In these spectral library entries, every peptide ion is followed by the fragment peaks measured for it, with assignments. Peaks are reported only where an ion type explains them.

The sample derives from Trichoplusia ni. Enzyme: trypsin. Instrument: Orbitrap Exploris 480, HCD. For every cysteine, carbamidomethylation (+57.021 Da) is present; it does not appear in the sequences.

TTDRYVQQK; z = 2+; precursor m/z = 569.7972
(129.103, 6282) = y1-H2O
(130.087, 3787) = y1-NH3
(147.114, 4271) = y1
(175.109, 1733) = a2
(203.104, 1208) = b2
(257.162, 2677) = y2-H2O
(258.146, 4420) = y2-NH3
(275.173, 1531) = y2
(385.221, 980) = y3-H2O
(386.205, 1293) = y3-NH3
(411.237, 1240) = y6^2
(432.717, 886) = b7^2
(474.233, 1634) = b4
(560.797, 681) = precursor-H2O^2
(561.287, 3908) = precursor-NH3^2
(609.303, 796) = a5
(637.297, 2267) = b5
(708.372, 4026) = a6
(736.367, 7764) = b6
(836.430, 2697) = a7
(864.426, 10000) = b7
(919.467, 1290) = y7-NH3
(936.493, 979) = y7
(964.490, 2226) = a8
(992.484, 3105) = b8
Conf.: very strong, 99%

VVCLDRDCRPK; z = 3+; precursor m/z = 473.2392
(129.103, 286) = y1-H2O
(133.044, 773) = C(cam) immonium
(171.150, 4827) = a2
(199.145, 819) = b2
(244.167, 481) = y2
(407.707, 251) = y6-NH3^2
(416.219, 1361) = y6^2
(464.730, 1165) = y7-H2O^2
(530.276, 1415) = y8^2
(560.301, 1799) = y4
(601.287, 537) = y9-H2O^2
(601.780, 1766) = y9-NH3^2
(610.292, 10000) = y9^2
(650.820, 425) = y10-H2O^2
(651.313, 675) = y10-NH3^2
(659.826, 4783) = y10^2
(675.329, 369) = y5
(929.431, 321) = y7-NH3
Conf.: very strong, 99%

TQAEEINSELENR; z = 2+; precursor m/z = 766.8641
(173.094, 422) = internal-AE-CO
(175.121, 942) = y1
(201.089, 787) = internal-AE
(202.120, 652) = a2
(212.105, 575) = b2-H2O
(230.115, 6714) = b2
(259.094, 544) = internal-EE
(283.142, 507) = b3-H2O
(289.164, 1571) = y2
(301.153, 2325) = b3
(330.133, 1063) = internal-AEE
(402.205, 386) = a4
(412.187, 416) = b4-H2O
(418.207, 432) = y3
(430.198, 712) = b4
(531.293, 1079) = y4
(559.241, 457) = b5
(660.338, 1084) = y5
(707.344, 564) = y12-H2O^2
(747.371, 2035) = y6
(844.389, 714) = y7-NH3
(861.412, 5708) = y7
(957.477, 430) = y8-NH3
(974.495, 4080) = y8
(1085.530, 553) = y9-H2O
(1086.520, 445) = y9-NH3
(1103.541, 3289) = y9
(1215.560, 399) = y10-NH3
(1232.582, 3933) = y10
(1285.612, 383) = y11-H2O
(1286.605, 726) = y11-NH3
(1303.622, 10000) = y11
Conf.: very strong, 99%